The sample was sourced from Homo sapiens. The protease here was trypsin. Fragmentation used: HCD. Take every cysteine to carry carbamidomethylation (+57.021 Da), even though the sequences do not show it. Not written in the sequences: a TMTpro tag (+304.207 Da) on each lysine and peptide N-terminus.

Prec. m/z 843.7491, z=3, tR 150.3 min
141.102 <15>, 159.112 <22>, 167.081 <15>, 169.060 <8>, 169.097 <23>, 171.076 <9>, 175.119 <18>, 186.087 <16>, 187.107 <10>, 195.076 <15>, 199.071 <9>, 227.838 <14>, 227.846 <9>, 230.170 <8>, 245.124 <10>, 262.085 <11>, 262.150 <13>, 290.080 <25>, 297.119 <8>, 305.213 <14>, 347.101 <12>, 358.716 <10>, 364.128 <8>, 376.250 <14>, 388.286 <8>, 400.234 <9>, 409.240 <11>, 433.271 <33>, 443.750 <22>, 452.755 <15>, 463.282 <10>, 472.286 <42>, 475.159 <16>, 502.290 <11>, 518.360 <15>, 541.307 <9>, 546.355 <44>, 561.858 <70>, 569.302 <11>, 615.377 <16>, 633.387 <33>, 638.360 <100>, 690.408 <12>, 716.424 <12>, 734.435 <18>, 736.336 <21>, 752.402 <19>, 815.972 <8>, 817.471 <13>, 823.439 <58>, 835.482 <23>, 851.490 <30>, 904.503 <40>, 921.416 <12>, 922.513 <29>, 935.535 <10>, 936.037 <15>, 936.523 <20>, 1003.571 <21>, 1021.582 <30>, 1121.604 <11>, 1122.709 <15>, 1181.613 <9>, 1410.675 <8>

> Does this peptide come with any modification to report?
Yes. Modification entry: phosphorylation on S17.

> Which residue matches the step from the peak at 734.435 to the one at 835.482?
A difference of 101.047 is observed; it matches threonine (T), residue mass 101.048.

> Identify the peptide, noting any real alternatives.
AGISTTSVCEGQIANPS[+79.9663]PISR
Estimated confidence: almost certain, 99%
Alternative assignments: -

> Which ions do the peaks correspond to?
* 175.119 = y1
* 262.150 = y2
* 472.286 = y4
* 736.336 = y6
* 921.416 = y8
* 376.250 = b1
* 433.271 = b2
* 546.355 = b3
* 633.387 = b4
* 734.435 = b5
* 835.482 = b6
* 922.513 = b7
* 1021.582 = b8
* 1181.613 = b9
* 245.124 = y2-NH3
* 541.307 = y5-H3PO4
* 638.360 = y6-H3PO4
* 752.402 = y7-H3PO4
* 823.439 = y8-H3PO4
* 936.523 = y9-H3PO4
* 1121.604 = y11-H3PO4
* 1410.675 = y13-H3PO4
* 615.377 = b4-H2O
* 716.424 = b5-H2O
* 817.471 = b6-H2O
* 904.503 = b7-H2O
* 1003.571 = b8-H2O
* 518.360 = a3
* 159.112 = int(SV-CO)
* 169.097 = int(SV-H2O)
* 186.087 = int(GQ)
* 187.107 = int(SV)
* 262.085 = int(CE-CO)
* 290.080 = int(CE)
* 347.101 = int(CEG)
* 475.159 = int(CEGQ)
* 305.213 = whole tag

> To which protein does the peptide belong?
Protein FAM222B (FAM222B, Q8WU58), residues 280 to 300.